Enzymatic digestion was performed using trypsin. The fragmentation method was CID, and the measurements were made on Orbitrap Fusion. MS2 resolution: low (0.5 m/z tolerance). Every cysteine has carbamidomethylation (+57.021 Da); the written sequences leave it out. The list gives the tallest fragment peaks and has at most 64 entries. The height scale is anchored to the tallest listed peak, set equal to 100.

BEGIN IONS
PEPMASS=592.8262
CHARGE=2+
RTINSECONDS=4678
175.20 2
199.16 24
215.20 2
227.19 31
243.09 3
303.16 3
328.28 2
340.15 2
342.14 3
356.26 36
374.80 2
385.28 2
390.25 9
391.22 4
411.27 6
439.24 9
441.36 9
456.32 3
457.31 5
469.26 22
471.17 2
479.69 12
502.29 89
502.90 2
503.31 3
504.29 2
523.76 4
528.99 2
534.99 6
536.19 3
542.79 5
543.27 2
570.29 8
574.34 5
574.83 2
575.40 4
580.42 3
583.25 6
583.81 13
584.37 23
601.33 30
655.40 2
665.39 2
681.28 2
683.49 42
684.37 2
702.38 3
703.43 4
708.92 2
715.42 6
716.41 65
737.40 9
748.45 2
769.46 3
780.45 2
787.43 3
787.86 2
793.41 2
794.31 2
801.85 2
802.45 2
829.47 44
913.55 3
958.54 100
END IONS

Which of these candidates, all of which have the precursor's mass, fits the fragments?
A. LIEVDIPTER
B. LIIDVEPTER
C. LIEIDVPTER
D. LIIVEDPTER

Answer: C, LIEIDVPTER. Matched b and y ions by option: 11 for A, 9 for B, 14 for C and 10 for D.

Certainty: very high, 99%
Marked peaks: {"175.20": "y1", "199.16": "a2", "227.19": "b2", "328.28": "a3", "356.26": "b3", "441.36": "a4", "469.26": "b4", "479.69": "y8++", "502.29": "y4", "583.25": "y5-H2O", "583.81": "p-H2O++", "601.33": "y5", "655.40": "a6", "665.39": "b6-H2O", "683.49": "b6", "684.37": "b6 M+1", "716.41": "y6", "780.45": "b7", "829.47": "y7", "958.54": "y8"}